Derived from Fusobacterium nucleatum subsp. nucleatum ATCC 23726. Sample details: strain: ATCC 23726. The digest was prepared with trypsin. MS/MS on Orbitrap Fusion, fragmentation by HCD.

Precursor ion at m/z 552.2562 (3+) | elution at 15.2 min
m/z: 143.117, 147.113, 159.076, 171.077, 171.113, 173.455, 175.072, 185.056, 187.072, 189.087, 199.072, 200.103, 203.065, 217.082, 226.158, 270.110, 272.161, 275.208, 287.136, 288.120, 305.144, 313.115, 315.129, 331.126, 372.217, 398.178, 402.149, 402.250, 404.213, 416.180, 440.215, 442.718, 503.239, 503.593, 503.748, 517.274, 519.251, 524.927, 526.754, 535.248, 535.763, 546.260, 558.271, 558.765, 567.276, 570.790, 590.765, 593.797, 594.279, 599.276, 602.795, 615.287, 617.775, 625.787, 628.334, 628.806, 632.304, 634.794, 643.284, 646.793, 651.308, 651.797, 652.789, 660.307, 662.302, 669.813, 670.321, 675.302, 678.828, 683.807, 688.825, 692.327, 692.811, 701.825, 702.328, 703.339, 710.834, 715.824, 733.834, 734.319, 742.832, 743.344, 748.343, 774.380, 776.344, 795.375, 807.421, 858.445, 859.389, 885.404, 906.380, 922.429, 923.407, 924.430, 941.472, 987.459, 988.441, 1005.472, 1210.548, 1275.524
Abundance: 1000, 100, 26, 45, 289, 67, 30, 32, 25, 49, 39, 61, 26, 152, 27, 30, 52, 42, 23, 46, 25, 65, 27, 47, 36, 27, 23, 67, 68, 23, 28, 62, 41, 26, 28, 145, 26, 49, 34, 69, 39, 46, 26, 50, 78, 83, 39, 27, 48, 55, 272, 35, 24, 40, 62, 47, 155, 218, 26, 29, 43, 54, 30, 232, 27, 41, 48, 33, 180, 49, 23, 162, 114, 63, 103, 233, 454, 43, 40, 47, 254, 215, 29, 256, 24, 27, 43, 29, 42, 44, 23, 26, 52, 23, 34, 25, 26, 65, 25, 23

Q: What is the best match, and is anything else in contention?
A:
1. GLTDAQM[Oxidation]DDRM[Oxidation]NKK: confident

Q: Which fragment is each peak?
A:
143.117 a2+
147.113 y1+
171.113 b2+
270.110 int. TDA-H2O
272.161 b3+
275.208 y2+
288.120 int. TDA
372.217 y6-CH4SO++
404.213 y6++
416.180 int. TDAQ
440.215 b5-H2O+
519.251 y4-NH3+
535.248 y8++
546.260 prec-H2O+++
567.276 y9-CH4SO++
590.765 y9-NH3++
599.276 y9++
602.795 y10-CH4SO++
625.787 y10-H2O++
634.794 y10++
683.807 y11-NH3++
710.834 y12-CH4SO++
733.834 y12-H2O++
734.319 y12-NH3++
742.832 y12++
807.421 y6+
858.445 y7-CH4SO+
922.429 y7+
Probable co-eluting peptide: DSQAADDQVR (2+), giving b2+ 203.065, b3+ 331.126, y3+ 402.250, y4+ 517.274, y5+ 632.304, y6+ 703.339, y7+ 774.380